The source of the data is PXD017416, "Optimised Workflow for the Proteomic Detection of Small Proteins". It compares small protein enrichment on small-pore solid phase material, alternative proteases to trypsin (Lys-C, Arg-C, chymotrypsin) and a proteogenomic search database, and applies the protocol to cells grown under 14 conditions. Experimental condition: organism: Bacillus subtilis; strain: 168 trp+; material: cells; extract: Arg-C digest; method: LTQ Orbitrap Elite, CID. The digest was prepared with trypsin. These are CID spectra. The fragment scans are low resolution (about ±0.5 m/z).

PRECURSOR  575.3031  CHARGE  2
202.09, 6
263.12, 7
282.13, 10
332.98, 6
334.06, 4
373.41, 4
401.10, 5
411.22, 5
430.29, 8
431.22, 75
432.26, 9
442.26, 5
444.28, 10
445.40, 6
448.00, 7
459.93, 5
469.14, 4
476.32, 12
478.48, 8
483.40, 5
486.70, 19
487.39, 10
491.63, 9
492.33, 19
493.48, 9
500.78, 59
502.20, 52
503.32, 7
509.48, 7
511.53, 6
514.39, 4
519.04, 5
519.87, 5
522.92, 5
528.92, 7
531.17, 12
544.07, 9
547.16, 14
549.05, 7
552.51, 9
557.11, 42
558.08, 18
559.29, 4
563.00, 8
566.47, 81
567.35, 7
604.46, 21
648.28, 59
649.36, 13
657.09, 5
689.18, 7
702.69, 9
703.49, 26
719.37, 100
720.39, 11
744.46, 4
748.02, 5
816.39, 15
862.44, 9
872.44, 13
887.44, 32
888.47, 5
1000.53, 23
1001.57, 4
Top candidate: YNKEIAPALM
Reliability: 0.99
Mods: none; Theoretical neutral mass: 1148.5900 Da; Precursor error: +1.4 ppm; Cleavages seen: 7 of 9; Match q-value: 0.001; Stretches of unproven order: Y1-N2, E4-I5
Peak identities:
| m/z | ion |
|---|---|
| 263.12 | y2 |
| 431.22 | y4 |
| 432.26 | y4 M+1 |
| 444.28 | b8^2 |
| 500.78 | b9^2 |
| 502.20 | y5 |
| 503.32 | y5 M+1 |
| 566.47 | precursor-H2O^2 |
| 648.28 | b5 |
| 649.36 | b5 M+1 |
| 719.37 | b6 |
| 720.39 | b6 M+1 |
| 744.46 | y7 |
| 816.39 | b7 |
| 872.44 | y8 |
| 887.44 | b8 |
| 888.47 | b8 M+1 |
| 1000.53 | b9 |
| 1001.57 | b9 M+1 |